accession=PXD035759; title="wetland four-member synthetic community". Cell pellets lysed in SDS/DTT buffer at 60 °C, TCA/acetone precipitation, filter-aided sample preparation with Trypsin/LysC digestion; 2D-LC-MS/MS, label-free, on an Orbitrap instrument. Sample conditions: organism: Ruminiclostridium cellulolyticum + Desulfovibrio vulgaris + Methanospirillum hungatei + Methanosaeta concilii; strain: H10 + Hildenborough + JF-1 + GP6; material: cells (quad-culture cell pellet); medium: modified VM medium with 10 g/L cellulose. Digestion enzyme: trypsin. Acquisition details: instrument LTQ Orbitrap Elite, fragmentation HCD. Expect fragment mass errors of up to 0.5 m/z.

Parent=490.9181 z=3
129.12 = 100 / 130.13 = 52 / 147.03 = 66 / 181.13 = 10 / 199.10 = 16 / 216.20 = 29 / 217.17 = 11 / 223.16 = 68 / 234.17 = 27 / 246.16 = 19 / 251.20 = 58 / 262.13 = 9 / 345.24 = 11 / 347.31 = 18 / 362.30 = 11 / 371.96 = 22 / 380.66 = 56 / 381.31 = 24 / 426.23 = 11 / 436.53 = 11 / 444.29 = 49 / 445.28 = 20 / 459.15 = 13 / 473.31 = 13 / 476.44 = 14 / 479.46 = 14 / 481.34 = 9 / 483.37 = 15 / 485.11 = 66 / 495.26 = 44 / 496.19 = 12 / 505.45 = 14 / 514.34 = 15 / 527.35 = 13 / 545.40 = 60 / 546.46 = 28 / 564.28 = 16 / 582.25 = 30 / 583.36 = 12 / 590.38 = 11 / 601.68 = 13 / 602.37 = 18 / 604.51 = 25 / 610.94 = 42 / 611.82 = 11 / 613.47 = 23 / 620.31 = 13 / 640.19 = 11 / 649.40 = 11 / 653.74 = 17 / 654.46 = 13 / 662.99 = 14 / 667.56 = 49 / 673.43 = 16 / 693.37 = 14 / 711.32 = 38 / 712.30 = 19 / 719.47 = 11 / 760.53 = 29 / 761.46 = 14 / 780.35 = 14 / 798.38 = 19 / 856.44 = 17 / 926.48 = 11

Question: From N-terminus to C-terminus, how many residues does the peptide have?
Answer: Peptide length = 13 residues.

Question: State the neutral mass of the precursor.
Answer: Computed: 1469.732 Da. Method: (m/z − 1.00728) × 3.

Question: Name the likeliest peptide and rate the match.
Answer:
#1 HIEDSESKTPTVK: almost certain

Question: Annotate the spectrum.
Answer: y(1)-18 at 129.12; y(1) at 147.03; a(2) at 223.16; y(2) at 246.16; b(2) at 251.20; y(3) at 347.31; y(7)(2+) at 380.66; y(4) at 444.29; parent-18(3+) at 485.11; b(4) at 495.26; b(4)+i at 496.19; b(9)-18(2+) at 505.45; b(9)(2+) at 514.34; y(5)-18 at 527.35; y(5) at 545.40; b(5)-18 at 564.28; b(5) at 582.25; b(5)+i at 583.36; b(11)-18(2+) at 604.51; y(11)(2+) at 610.94; b(11)(2+) at 613.47; b(12)(2+) at 662.99; y(12)(2+) at 667.56; y(6) at 673.43; b(6)-18 at 693.37; b(6) at 711.32; b(6)+i at 712.30; y(7) at 760.53; y(7)+i at 761.46; b(7)-18 at 780.35; b(7) at 798.38; b(8) at 926.48

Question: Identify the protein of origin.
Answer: AMP-dependent synthetase and ligase (Ccel_0494, B8I6I4, Ruminiclostridium cellulolyticum), residues 147 to 159.

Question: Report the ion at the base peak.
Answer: m/z 129.12 is identified as y(1)-18, representing the last residue (K), charge 1+ after loss of water.

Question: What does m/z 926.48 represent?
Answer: The signal at m/z 926.48 is annotated b(8): the first 8 residues (HIEDSESK), charge 1+.